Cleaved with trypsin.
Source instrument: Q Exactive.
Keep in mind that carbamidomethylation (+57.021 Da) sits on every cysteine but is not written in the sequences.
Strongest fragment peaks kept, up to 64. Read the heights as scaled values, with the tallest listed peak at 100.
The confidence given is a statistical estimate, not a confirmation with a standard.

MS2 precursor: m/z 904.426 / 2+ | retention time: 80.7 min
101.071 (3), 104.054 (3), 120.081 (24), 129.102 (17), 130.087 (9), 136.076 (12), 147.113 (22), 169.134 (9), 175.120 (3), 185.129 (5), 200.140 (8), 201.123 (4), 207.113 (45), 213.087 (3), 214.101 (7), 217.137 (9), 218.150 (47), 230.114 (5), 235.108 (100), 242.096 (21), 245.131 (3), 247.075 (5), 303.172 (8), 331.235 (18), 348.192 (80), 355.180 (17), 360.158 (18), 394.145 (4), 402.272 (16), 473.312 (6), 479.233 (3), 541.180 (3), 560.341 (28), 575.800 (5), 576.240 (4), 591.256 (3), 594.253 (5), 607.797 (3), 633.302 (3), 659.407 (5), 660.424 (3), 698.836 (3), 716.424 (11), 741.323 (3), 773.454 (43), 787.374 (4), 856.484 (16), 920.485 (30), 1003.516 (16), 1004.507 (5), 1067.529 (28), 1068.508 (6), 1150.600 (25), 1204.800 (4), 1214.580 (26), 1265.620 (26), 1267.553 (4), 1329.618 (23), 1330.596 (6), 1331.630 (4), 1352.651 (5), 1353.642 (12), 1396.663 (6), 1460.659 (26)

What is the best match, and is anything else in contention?
SFLMDFM[+15.9949]M[+15.9949]GGVSAAIAK (very high, 99%)

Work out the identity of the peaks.
  235.108 b2
  348.192 b3
  218.150 y2
  207.113 a2
  773.454 y9
  920.485 y10
  560.341 y6
  1067.529 y11
  1460.659 y14
  1265.620 y13-CH4SO
  1214.580 y12
  1150.600 y12-CH4SO
  120.081 imm F
  1329.618 y13
  147.113 y1
  331.235 y3
  360.158 int(LMD)
  129.102 y1-H2O
  402.272 y4
  856.484 y10-CH4SO
  716.424 y8
  217.137 int(LM-CO)
  130.087 y1-NH3
  200.140 y2-H2O
  1396.663 y14-CH4SO
  473.312 y5
  230.114 int(SAA)
  247.075 int(MD)
  659.407 y7
  575.800 y12-CH4SO++
  594.253 b5
  185.129 int(AI)
  201.123 y2-NH3
  787.374 y15++
  394.145 int(MDF)
  541.180 int(MDFM[+15.9949])
  245.131 int(LM)
  741.323 b6
  607.797 y12++
  104.054 imm M
  479.233 b4

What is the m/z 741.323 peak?
The peak at m/z 741.323 comes from b6, that is, the first 6 residues (SFLMDF), charge 1+.

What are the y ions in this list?
y1, y2, y3, y4, y5, y6, y7, y8, y9, y10, y11, y12, y13, y14 and y15.

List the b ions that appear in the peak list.
b2, b3, b4, b5 and b6.

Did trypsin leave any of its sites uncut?
No missed cleavages.